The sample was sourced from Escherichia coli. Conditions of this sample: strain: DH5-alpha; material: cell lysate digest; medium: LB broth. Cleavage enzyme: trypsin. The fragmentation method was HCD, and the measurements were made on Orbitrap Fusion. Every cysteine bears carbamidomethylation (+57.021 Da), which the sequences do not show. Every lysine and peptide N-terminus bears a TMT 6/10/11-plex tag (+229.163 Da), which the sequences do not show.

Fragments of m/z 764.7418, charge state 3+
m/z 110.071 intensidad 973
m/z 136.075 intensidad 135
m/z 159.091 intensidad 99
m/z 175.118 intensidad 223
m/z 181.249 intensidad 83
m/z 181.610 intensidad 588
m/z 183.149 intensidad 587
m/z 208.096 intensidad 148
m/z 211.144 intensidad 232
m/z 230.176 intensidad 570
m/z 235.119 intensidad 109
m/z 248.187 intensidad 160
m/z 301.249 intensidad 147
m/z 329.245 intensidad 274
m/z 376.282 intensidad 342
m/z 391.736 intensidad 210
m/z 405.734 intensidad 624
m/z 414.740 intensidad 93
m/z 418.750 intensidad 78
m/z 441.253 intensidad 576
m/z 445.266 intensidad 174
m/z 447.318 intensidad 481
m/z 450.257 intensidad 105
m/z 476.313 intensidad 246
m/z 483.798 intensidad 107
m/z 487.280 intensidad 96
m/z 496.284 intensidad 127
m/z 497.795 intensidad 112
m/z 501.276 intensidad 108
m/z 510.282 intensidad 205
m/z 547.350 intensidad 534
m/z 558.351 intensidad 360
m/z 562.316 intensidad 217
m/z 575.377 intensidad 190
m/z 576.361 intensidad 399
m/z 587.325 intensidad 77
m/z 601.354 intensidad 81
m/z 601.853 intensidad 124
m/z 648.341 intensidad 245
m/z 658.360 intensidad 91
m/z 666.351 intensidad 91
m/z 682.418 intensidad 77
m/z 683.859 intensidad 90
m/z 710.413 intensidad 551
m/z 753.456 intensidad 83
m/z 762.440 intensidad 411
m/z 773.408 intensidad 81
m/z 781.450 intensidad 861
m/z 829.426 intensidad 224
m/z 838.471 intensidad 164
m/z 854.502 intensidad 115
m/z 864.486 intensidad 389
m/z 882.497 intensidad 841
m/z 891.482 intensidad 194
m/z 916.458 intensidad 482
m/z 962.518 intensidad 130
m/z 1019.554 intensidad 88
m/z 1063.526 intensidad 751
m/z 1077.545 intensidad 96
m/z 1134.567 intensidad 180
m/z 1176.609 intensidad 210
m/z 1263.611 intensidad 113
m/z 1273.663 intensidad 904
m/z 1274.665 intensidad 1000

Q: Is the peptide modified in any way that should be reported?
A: The answer is no.

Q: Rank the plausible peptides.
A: {"VFAYATHPIFSGNAANNLR": "99%"}

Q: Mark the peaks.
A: y12 isotope = 1274.665, imm(H) = 110.071, y12 = 1273.663, b5 = 781.450, b6 = 882.497, y10 = 1063.526, internal-PI-CO = 183.149, b4 = 710.413, b3 = 547.350, y9 = 916.458, b6-H2O = 864.486, b1 = 329.245, b2 = 476.313, internal-PI = 211.144, y8 = 829.426, y1 = 175.118, y11 = 1176.609, b7^2 = 510.282, a1 = 301.249, imm(Y) = 136.075, a6 = 854.502, internal-HP = 235.119, b7-H2O^2 = 501.276, y6 = 658.360, b7 = 1019.554, a5 = 753.456, y5 = 587.325, a4 = 682.418

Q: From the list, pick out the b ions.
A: b1, b2, b3, b4, b5, b6 and b7.

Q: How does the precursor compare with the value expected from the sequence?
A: Theoretical m/z = 764.7411, thus error = +1.0 ppm.

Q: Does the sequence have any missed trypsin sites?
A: Zero missed sites.

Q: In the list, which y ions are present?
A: y1, y5, y6, y8, y9, y10, y11 and y12.